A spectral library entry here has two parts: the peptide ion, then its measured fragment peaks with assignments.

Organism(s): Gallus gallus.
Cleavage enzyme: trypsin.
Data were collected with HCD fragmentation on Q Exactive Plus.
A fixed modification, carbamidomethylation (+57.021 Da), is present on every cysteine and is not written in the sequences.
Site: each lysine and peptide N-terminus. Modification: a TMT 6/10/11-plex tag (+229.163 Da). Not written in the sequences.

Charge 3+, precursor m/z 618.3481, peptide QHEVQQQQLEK
101.071 ... 356 <imm(Q)>
102.055 ... 129 <imm(E)>
110.072 ... 103 <imm(H)>
146.092 ... 126
176.160 ... 55
197.129 ... 68
230.170 ... 376 <tag ion>
234.150 ... 218
239.113 ... 134
240.097 ... 317
248.147 ... 248 <b(2)^2>
248.181 ... 60
257.124 ... 186 <internal QQ>
298.670 ... 177
312.668 ... 1000 <b(3)^2>
312.704 ... 49
330.233 ... 57 <a(1)>
339.201 ... 48
348.202 ... 159
351.131 ... 91
358.228 ... 314 <b(1)>
362.203 ... 424 <b(4)^2>
364.728 ... 83 <y(4)-H2O^2>
367.172 ... 75
368.156 ... 104
370.716 ... 115
376.275 ... 627 <y(1)>
385.182 ... 56 <internal QQQ>
412.233 ... 88
426.231 ... 432 <b(5)^2>
428.758 ... 83 <y(5)-H2O^2>
434.745 ... 174
467.292 ... 77 <a(2)>
476.262 ... 64
481.251 ... 74 <b(6)-H2O^2>
487.308 ... 155 <y(2)-H2O>
490.259 ... 303 <b(6)^2>
495.288 ... 360 <b(2)>
498.774 ... 123
505.317 ... 828 <y(2)>
540.294 ... 53
545.776 ... 102 <b(7)-NH3^2>
554.291 ... 151 <b(7)^2>
556.812 ... 56 <y(7)-H2O^2>
562.805 ... 47
568.309 ... 45
596.334 ... 112 <a(3)>
624.329 ... 816 <b(3)>
695.398 ... 73 <a(4)>
701.380 ... 44
719.422 ... 47
723.399 ... 514 <b(4)>
728.448 ... 94 <y(4)-H2O>
729.436 ... 229 <y(4)-NH3>
746.458 ... 380 <y(4)>
849.460 ... 49
851.455 ... 331 <b(5)>
857.494 ... 161 <y(5)-NH3>
874.518 ... 147 <y(5)>
968.523 ... 45
979.520 ... 132 <b(6)>
985.545 ... 68 <y(6)-NH3>
1002.581 ... 61 <y(6)>
1079.552 ... 47
Confidence: 99%

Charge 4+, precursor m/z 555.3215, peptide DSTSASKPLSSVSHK
100.112 ... 158
110.071 ... 879 <imm(H)>
175.119 ... 84
183.149 ... 154 <internal PL-CO>
211.143 ... 53 <internal PL>
225.097 ... 89 <internal SH>
230.170 ... 699 <tag ion>
248.181 ... 88
251.149 ... 100
257.170 ... 434 <y(2)^2>
291.681 ... 56 <y(3)-H2O^2>
300.686 ... 258 <y(3)^2>
303.681 ... 115
321.199 ... 294
376.275 ... 993 <y(1)>
377.741 ... 171
427.285 ... 77
487.306 ... 124
504.333 ... 525
513.333 ... 383 <y(2)>
522.814 ... 61
523.318 ... 358
529.322 ... 56
533.292 ... 252
533.640 ... 201
539.314 ... 61
542.318 ... 78 <y(8)^2>
548.955 ... 58
551.067 ... 64 <parent-NH3^4>
559.311 ... 93 <b(7)-H2O^2>
567.820 ... 113
568.320 ... 1000 <b(7)^2>
600.366 ... 466 <y(3)>
602.296 ... 75 <b(4)-H2O>
620.307 ... 60 <b(4)>
641.391 ... 221
646.357 ... 146
659.387 ... 109
667.425 ... 60
673.387 ... 114 <b(9)^2>
687.714 ... 54
688.047 ... 92
691.339 ... 93 <b(5)>
699.428 ... 74 <y(4)>
708.399 ... 52 <b(10)-NH3^2>
716.901 ... 170 <b(10)^2>
729.925 ... 54
746.415 ... 103
751.417 ... 240 <b(11)-H2O^2>
760.422 ... 264 <b(11)^2>
786.465 ... 56 <y(5)>
795.394 ... 93
795.951 ... 119
809.948 ... 160 <b(12)^2>
844.427 ... 376
845.417 ... 146
853.463 ... 119 <b(13)^2>
873.489 ... 75 <y(6)>
908.419 ... 113
952.502 ... 67
981.556 ... 71
982.548 ... 80
1022.513 ... 54
2167.841 ... 64
Confidence: 99%